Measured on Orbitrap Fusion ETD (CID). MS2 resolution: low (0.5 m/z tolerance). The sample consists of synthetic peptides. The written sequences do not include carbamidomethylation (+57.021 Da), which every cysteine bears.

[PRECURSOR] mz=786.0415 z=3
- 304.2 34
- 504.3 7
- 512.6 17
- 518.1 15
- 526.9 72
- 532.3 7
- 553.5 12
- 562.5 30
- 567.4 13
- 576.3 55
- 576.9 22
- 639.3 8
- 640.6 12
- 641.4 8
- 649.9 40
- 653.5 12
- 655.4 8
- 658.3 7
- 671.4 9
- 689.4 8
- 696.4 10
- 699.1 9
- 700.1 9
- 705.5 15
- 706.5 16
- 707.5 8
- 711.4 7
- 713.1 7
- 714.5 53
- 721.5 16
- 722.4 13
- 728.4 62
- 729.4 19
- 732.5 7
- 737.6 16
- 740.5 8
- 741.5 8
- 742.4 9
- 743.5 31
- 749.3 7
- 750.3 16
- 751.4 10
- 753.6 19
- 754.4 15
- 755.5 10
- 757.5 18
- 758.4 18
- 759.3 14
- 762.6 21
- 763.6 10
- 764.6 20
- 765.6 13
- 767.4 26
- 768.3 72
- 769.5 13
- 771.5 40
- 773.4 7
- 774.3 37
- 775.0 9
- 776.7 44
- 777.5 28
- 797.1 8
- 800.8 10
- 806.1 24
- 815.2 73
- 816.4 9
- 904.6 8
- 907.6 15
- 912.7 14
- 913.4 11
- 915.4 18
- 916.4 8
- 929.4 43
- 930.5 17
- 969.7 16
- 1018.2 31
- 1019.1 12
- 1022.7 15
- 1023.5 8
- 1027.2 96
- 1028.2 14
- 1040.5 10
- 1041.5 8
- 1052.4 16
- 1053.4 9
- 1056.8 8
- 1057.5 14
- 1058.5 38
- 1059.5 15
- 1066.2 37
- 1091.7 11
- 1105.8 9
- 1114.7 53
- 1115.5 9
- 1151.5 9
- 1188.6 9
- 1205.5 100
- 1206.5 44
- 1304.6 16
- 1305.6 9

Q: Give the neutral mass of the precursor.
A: (m/z − 1.00728) × 3 = 2355.103 Da.

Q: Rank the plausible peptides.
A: {"KPSTEGGEEHVFENSPVLDER": "99%"}

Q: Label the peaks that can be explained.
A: 304.2 [y(2)] | 532.3 [y(4)] | 728.4 [y(6)] | 929.4 [y(8)] | 1058.5 [y(9)] | 1205.5 [y(10)] | 1304.6 [y(11)] | 721.5 [y(12)(2+)] | 907.6 [y(16)(2+)] | 1022.7 [y(18)(2+)] | 1066.2 [y(19)(2+)] | 1114.7 [y(20)(2+)] | 743.5 [y(20)(3+)] | 915.4 [b(9)] | 1052.4 [b(10)] | 526.9 [b(10)(2+)] | 1151.5 [b(11)] | 576.3 [b(11)(2+)] | 649.9 [b(12)(2+)] | 714.5 [b(13)(2+)] | 771.5 [b(14)(2+)] | 913.4 [b(17)(2+)] | 969.7 [b(18)(2+)] | 1027.2 [b(19)(2+)] | 1091.7 [b(20)(2+)] | 711.4 [y(6)-NH3] | 1040.5 [y(9)-H2O] | 1188.6 [y(10)-NH3] | 639.3 [b(7)-H2O] | 768.3 [b(8)-H2O] | 567.4 [b(11)-H2O(2+) or y(14)(3+)] | 815.2 [b(15)(2+) or y(7)] | 729.4 [y(6)+i] | 769.5 [b(8)-H2O+i] | 916.4 [b(9)+i] | 930.5 [y(8)+i] | 1053.4 [b(10)+i] | 1059.5 [y(9)+i] | 1206.5 [y(10)+i] | 1305.6 [y(11)+i]